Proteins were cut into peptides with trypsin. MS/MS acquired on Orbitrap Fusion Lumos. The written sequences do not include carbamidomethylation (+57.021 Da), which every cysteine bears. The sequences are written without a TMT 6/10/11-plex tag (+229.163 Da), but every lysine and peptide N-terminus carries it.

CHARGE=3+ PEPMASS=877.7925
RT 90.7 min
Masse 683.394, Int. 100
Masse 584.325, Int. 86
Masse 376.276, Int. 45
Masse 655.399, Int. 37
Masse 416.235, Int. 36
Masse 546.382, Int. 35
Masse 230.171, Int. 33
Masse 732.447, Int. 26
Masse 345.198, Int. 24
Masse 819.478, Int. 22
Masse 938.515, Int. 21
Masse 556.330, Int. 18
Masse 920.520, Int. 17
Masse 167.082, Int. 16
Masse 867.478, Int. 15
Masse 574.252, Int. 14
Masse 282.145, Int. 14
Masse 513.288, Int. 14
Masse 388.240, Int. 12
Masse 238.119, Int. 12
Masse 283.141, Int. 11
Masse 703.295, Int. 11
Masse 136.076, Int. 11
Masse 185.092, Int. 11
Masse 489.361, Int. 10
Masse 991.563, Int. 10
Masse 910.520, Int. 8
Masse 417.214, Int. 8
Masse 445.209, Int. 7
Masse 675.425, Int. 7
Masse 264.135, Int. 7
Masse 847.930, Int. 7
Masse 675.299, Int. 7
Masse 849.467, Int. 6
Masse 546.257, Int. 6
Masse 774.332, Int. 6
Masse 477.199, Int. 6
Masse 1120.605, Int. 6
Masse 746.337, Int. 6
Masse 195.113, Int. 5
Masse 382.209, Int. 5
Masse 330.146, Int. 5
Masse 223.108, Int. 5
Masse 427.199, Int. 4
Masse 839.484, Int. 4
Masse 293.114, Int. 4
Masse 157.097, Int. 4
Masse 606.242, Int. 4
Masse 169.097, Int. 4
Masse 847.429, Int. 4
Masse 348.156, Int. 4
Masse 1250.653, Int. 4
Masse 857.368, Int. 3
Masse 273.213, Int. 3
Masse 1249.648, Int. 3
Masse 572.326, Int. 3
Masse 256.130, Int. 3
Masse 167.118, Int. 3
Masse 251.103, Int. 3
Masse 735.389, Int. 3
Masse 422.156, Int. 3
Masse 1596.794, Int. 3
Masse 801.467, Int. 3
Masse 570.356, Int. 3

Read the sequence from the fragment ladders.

The uncharged mass of the precursor at m/z 877.7925 (3+) is 2630.356 Da.

y ladder, read from the C-terminal end, beginning with water plus a proton (19.018):
y1 376.276: +357.258 = K(+229.16)
y2 489.361: +113.085 = L/I
y3 546.382: +57.021 = G
y4 675.425: +129.043 = E
y5 732.447: +57.022 = G
y6 819.478: +87.031 = S
y7 920.520: +101.042 = T
y8 991.563: +71.043 = A
y9 1120.605: +129.042 = E
y10 1249.648: +129.043 = E
y 1596.794: +347.146 = an unassigned stretch
Delta (MH+ - last y): 1034.57 = an unassigned stretch

Series: b; read from: N-terminus; start: a proton (1.007):
b1 345.198: +344.191 = D with the terminal +229.16
b2 416.235: +71.037 = A
b3 513.288: +97.053 = P
b4 584.325: +71.037 = A
b5 683.394: +99.069 = V
b7 867.478: +184.084 = a gap (could be P + S, in either order)
b8 938.515: +71.037 = A

Joining the ladders at b 938.515 and y 1596.794: 97.06 = P

Partial sequence: DAPAV{184.084}AP{347.146}EEATSGEGLK. Each L may be isoleucine.

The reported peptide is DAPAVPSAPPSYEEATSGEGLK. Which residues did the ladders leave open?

184.084 Da is PS, whose residues add up to 184.085.
347.146 Da is PSY, whose residues add up to 347.148.
The peptide's calculated mass is 2630.348 Da.

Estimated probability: 0.99
Peak labels: 683.394 [b5+], 584.325 [b4+], 376.276 [y1+], 655.399 [a5+], 416.235 [b2+], 546.382 [y3+], 230.171 [intact tag], 732.447 [y5+], 345.198 [b1+], 819.478 [y6+], 938.515 [b8+], 556.330 [a4+], 920.520 [y7+], 167.082 [internal PS-H2O], 867.478 [b7+], 574.252 [internal PPSYE], 282.145 [internal PPS], 513.288 [b3+], 388.240 [a2+], 238.119 [internal PSA-H2O], 703.295 [internal PPSYEE], 136.076 [imm. Y], 185.092 [internal PS], 489.361 [y2+], 991.563 [y8+], 910.520 [a8+], 445.209 [internal PPSY], 675.425 [y4+], 264.135 [internal PPS-H2O], 847.930 [y14++ isotope], 849.467 [b7-H2O+], 477.199 [internal PSYE], 1120.605 [y9+], 195.113 [internal PP], 330.146 [internal PSY-H2O], 223.108 [internal SY-CO], 839.484 [a7+], 293.114 [internal YE], 157.097 [internal PS-CO], 606.242 [internal PSYEE], 169.097 [internal AP], 847.429 [y14++], 348.156 [internal PSY], 1250.653 [y10+ isotope], 1249.648 [y10+], 256.130 [internal PSA], 167.118 [internal PP-CO], 251.103 [internal SY], 422.156 [internal YEE], 1596.794 [y13+], 801.467 [y6-H2O+]